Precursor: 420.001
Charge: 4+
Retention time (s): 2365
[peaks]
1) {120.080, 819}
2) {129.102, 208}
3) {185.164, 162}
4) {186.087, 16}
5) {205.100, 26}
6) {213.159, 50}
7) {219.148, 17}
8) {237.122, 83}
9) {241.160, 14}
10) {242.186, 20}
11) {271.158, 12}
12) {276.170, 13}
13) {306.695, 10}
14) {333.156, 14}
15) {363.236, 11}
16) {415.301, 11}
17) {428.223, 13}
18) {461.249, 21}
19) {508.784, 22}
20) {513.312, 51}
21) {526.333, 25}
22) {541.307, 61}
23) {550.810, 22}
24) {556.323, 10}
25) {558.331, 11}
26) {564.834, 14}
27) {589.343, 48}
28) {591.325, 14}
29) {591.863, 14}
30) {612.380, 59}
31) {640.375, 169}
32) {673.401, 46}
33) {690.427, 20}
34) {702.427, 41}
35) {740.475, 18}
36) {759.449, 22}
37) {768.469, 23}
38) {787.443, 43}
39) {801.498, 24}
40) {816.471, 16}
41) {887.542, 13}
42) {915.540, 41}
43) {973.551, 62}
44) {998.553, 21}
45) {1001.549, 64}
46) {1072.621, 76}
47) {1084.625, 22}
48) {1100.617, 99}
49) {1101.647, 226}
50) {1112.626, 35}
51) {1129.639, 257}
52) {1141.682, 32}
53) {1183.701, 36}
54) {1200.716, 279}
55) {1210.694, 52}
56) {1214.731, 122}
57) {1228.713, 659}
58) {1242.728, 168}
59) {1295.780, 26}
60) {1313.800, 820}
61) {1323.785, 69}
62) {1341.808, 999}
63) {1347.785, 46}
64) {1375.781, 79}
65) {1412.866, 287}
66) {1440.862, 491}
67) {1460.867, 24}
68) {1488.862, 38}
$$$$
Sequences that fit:
1) VLKGQFKPSRSIVFA	99%
PTMs: none
Formula: C79H129N21O19
Theoretical neutral mass: 1675.9774 Da
Intensity explained: 70%
Backbone bonds with an ion: 8 of 14
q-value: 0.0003
Protein's organism: Bos taurus
Residues the ladder does not order: V1-L2, K3-Q5, P8-R10, F14-A15
Peak labels:
ion	m/z
b12	1341.808
a12	1313.800
immonium F	120.080
b11	1228.713
b13	1440.862
a13	1412.866
a11	1200.716
PSRSIV internal	640.375
a2	185.164
y2	237.122
b12-H2O	1323.785
PSRSI internal	541.307
b11-H2O	1210.694
b2	213.159
b6	673.401
b10	1141.682
b5	526.333
b7	801.498
KGQF internal	461.249
LK internal	242.186
GQ internal	186.087
GQF internal	333.156
FK internal	276.170
PSRS internal	428.223

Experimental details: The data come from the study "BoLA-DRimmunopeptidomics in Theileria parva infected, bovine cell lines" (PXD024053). The analysed material came from Bos taurus. There was no protease digestion in this experiment.